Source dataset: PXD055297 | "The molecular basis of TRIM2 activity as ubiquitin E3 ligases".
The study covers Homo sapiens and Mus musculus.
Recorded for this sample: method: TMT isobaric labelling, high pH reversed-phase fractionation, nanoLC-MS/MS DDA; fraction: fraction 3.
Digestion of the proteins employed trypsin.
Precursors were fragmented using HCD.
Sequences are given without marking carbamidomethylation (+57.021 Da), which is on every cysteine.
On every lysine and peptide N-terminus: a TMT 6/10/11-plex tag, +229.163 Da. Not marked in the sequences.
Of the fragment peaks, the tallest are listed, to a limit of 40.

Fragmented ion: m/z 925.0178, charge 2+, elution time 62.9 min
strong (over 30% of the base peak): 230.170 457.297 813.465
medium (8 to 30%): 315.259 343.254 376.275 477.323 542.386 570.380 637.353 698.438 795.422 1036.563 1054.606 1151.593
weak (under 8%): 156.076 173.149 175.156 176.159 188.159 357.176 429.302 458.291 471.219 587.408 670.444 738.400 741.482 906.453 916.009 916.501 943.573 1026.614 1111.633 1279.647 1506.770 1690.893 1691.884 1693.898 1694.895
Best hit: INLQDLQGTCTK
Probability: 99%
Modified residues: only the fixed ones | Calculated monoisotopic mass: 1848.0181 Da | Precursor mass error: +1.6 ppm | Bonds covered: 10 of 11 | Protein: 3-hydroxy-3-methylglutaryl-coenzyme A reductase (Hmgcr, Q01237)
Fragment ions:
230.170	intact tag
813.465	b5
457.297	b2
795.422	y5
343.254	b1
315.259	a1
376.275	y1
1036.563	y7
542.386	a3
570.380	b3
637.353	y3
698.438	b4
477.323	y2
1151.593	y8
1054.606	b7
738.400	y4
916.501	parent-NH3++
429.302	a2
1279.647	y9
1506.770	y11
906.453	y6-NH3
916.009	parent-H2O++
670.444	a4
1111.633	b8
357.176	int(LQD)
471.219	int(NLQD)
1026.614	a7